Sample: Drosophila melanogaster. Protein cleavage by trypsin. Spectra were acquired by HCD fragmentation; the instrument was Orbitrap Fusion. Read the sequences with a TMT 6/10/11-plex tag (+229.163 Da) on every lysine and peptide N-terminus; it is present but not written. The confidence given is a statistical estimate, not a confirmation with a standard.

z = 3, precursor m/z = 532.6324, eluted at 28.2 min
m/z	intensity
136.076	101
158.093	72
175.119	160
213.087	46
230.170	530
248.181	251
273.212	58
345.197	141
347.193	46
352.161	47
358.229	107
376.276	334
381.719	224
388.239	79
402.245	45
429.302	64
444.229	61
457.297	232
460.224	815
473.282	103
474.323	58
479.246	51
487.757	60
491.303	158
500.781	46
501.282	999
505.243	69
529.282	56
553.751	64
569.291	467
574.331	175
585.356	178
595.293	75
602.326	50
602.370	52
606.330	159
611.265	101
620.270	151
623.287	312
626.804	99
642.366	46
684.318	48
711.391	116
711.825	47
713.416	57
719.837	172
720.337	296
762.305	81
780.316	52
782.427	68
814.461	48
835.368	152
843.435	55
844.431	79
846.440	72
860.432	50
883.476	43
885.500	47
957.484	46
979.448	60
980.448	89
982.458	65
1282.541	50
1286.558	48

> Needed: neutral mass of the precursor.
1594.875 Da, from (m/z − 1.00728) × 3.

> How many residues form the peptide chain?
Number of residues: 13.

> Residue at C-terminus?
Residue: arginine (R).

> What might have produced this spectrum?
AGVQQTAHTIQGR
Assignment confidence: 99%

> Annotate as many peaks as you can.
230.170 tag ion; 457.297 b3; 585.356 b4; 574.331 y5; 175.119 y1; 711.391 y6; 358.229 b2; 473.282 y4; 158.093 y1-NH3; 782.427 y7; 429.302 a3; 273.212 a1; 713.416 b5; 814.461 b6; 885.500 b7; 347.193 y6-H2O(2+); 883.476 y8

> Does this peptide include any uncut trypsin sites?
There are none.

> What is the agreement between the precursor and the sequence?
By calculation the m/z is 532.6320, which means an error of +0.7 ppm.

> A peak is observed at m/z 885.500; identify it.
The identity of the m/z 885.500 peak is b7: the first 7 residues (AGVQQTA), charge 1+.